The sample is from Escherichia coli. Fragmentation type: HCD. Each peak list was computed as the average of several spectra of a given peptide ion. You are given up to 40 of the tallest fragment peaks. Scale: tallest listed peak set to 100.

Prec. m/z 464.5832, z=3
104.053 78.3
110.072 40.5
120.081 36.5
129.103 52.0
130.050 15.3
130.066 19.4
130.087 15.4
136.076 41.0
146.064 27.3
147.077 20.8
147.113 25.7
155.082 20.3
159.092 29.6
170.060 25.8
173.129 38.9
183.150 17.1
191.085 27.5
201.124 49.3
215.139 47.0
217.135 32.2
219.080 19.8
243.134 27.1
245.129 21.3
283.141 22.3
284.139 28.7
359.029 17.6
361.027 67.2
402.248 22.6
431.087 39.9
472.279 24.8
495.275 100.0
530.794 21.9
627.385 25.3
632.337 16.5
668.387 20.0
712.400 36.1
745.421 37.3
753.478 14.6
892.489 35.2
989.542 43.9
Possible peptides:
* MSLAPFIERAEK (secure)
Mods: none
Formula: C62H102N16O18S
Calculated monoisotopic mass: 1390.7279 Da
Share of listed intensity explained: 39%
Bond coverage: 7 of 11
Protein match: Uncharacterized protein YebY (yebY, P64506)
Species: Escherichia coli
Stretches of unproven order: M1-S2, E8-E11
Ions assigned:
104.053 → Imm-M
120.081 → Imm-F
129.103 → y1-H2O
130.087 → y1-NH3
147.113 → y1
191.085 → a2
219.080 → b2
495.275 → y8++
530.794 → y9++
632.337 → y5
745.421 → y6
892.489 → y7
989.542 → y8